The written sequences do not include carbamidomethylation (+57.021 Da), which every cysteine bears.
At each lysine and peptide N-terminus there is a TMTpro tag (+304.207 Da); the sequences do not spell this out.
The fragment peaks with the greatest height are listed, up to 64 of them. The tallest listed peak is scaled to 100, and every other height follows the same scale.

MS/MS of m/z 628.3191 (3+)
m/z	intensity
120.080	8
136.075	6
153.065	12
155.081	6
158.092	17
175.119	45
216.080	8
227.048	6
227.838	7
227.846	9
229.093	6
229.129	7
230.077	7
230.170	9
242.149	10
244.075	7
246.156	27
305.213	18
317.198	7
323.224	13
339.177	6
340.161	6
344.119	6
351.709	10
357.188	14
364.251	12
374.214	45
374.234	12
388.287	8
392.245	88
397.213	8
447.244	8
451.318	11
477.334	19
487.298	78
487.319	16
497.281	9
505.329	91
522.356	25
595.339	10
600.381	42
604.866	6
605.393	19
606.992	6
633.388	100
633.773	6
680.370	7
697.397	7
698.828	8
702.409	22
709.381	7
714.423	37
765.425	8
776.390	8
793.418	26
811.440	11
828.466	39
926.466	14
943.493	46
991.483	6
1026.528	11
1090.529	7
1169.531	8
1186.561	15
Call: SLQCM[+15.9949]DNNLLQAR
Match confidence: 99%
PTMs: oxidation on M5
Formula: C70[13C]7H132N22[15N]2O26S2
Precursor mass error: -0.4 ppm
Intensity explained: 77%
Bonds covered: 12 of 12
Measured neutral mass: 1881.935 Da
Fragment matches: 633.39 b3, 505.33 b2, 392.25 b1, 487.30 y4, 943.49 y8, 175.12 y1, 374.21 y3, 600.38 y5, 828.47 y7, 714.42 y6, 246.16 y2, 793.42 b4, 477.33 a2, 605.39 a3, 305.21 intact tag, 158.09 y1-NH3, 487.32 b2-H2O, 1186.56 y10-CH4SO, 926.47 y8-NH3, 357.19 y3-NH3, 364.25 a1, 811.44 y7-NH3, 1026.53 y9-CH4SO, 242.15 internal LQ, 776.39 b4-NH3, 1169.53 b7, 765.43 a4, 1090.53 y9, 697.40 y6-NH3, 229.13 y2-NH3, 230.08 internal DN, 229.09 internal NN, 991.48 b6-CH4SO, 344.12 internal DNN

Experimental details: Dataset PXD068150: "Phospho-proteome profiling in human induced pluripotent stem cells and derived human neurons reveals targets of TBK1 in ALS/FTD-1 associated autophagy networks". Source species: Homo sapiens. Experimental condition: method: TMTpro 18-plex, Orbitrap HCD MS2. Digestion: trypsin. Tandem mass spectra were obtained by HCD.